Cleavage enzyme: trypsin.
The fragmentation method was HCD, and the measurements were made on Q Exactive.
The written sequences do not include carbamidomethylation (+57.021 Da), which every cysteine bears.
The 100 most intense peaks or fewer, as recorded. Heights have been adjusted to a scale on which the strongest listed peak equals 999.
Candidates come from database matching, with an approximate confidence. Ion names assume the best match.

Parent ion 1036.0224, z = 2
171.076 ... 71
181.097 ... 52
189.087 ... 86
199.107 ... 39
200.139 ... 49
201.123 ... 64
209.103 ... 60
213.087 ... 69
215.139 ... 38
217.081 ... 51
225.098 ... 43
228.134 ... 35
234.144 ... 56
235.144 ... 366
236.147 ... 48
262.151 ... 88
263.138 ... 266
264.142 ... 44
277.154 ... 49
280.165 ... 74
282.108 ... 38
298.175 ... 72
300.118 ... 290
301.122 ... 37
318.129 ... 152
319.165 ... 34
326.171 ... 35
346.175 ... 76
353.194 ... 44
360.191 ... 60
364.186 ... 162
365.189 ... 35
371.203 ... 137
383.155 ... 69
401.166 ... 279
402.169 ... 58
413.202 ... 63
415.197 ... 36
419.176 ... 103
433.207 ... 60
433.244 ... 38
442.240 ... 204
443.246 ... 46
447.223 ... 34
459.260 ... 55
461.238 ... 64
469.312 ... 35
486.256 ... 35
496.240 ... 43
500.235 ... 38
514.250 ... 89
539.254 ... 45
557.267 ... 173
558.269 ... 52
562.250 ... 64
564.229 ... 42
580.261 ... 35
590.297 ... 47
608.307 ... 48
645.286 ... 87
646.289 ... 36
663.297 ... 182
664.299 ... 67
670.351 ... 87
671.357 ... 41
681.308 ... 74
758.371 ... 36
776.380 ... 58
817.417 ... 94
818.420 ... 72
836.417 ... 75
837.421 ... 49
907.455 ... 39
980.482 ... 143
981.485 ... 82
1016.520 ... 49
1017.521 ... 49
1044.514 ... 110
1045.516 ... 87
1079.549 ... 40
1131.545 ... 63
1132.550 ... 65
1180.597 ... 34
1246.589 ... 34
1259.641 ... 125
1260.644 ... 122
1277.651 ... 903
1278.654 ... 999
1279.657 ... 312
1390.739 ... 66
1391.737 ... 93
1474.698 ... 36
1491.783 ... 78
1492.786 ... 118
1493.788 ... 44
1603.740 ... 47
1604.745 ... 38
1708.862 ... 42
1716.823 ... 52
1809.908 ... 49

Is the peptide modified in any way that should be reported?
None.

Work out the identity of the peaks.
234.144,y2 +SK
371.203,y3 +H
442.240,y4 +A
557.267,y5 +D
670.351,y6 +I
817.417,y7 +F
980.482,y8 +Y
1079.549,y9 +V
1180.597,y10 +T
1277.651,y11 +P
1390.739,y12 +I
1491.783,y13 +T
263.138,b2 +YV
364.186,b3 +T
580.261,b5 +SE
681.308,b6 +T
353.194,y3-H2O
539.254,y5-H2O
1259.641,y11-H2O
346.175,b3-H2O
433.207,b4-H2O
562.250,b5-H2O
663.297,b6-H2O
776.380,b7-H2O
235.144,a2
171.076,int TS-H2O
181.097,int PT-H2O
189.087,int TS
199.107,int PT
201.123,int VT
209.103,int AH
215.139,int TI
217.081,int SE
225.098,int HS
280.165,int PTV-H2O
298.175,int PTV
300.118,int TSE-H2O
318.129,int TSE
419.176,int TSET
447.223,int FIDA
461.238,int PTVY
608.307,int PTVYF
236.147,a2 iso1
264.142,b2 iso1
301.122,int TSE-H2O iso1
365.189,b3 iso1
443.246,y4 iso1
558.269,y5 iso1
664.299,b6-H2O iso1
671.357,y6 iso1
818.420,y7 iso1
981.485,y8 iso1
1260.644,y11-H2O iso1
1278.654,y11 iso1
1279.657,y11 iso2
1391.737,y12 iso1
1492.786,y13 iso1
1493.788,y13 iso2

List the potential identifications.
YVTSETIPTVYFIDAHSK (confidence 99%)